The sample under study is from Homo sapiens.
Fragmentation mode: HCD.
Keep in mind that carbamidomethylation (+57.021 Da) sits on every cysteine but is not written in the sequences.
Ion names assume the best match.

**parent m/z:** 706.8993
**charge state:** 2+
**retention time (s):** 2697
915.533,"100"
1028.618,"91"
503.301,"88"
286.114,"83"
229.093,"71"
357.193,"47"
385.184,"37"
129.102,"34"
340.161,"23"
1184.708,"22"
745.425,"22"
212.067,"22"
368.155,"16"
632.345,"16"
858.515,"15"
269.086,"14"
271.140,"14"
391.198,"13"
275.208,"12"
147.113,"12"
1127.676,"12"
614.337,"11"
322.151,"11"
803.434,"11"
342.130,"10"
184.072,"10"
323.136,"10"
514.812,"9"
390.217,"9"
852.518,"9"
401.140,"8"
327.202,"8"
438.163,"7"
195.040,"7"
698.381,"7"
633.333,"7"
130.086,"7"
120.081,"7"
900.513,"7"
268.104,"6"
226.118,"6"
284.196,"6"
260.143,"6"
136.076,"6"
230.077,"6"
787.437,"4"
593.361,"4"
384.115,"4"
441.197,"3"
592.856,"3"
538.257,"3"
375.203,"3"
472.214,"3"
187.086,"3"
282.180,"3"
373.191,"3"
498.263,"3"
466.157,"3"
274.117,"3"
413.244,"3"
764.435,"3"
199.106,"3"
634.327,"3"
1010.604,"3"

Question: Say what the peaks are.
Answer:
y1 +K: 147.113
y2 +K: 275.208
y4 +PM: 503.301
y5 +E: 632.345
y6 +L: 745.425
y7 +L: 858.515
y8 +G: 915.533
y9 +I: 1028.618
y9 2+: 514.812
y10 +V: 1127.676
y11 +G: 1184.708
y11 2+: 592.856
b2 +NN: 229.093
b3 +G: 286.114
b4 +V: 385.184
b5 +I: 498.263
y1-H2O: 129.102
y1-NH3: 130.086
y5-H2O: 614.337
y9-H2O: 1010.604
b2-NH3: 212.067
b3-H2O: 268.104
b3-NH3: 269.086
b4-NH3: 368.155
b6-NH3: 538.257
b8-NH3: 764.435
precursor-NH3 2+: 698.381
internal MK: 260.143
internal NGV: 271.140
internal IGL: 284.196
internal GVIG: 327.202
internal PMK: 357.193
y11 2+ isotope: 593.361

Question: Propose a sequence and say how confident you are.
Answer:
- NNGVIGLLEPMKK (0.99)

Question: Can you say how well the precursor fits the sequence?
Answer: Theoretical m/z = 706.9001, thus error = -1.2 ppm.

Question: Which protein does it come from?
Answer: Regulator of chromosome condensation (RCC1, P18754), residues 149 to 161.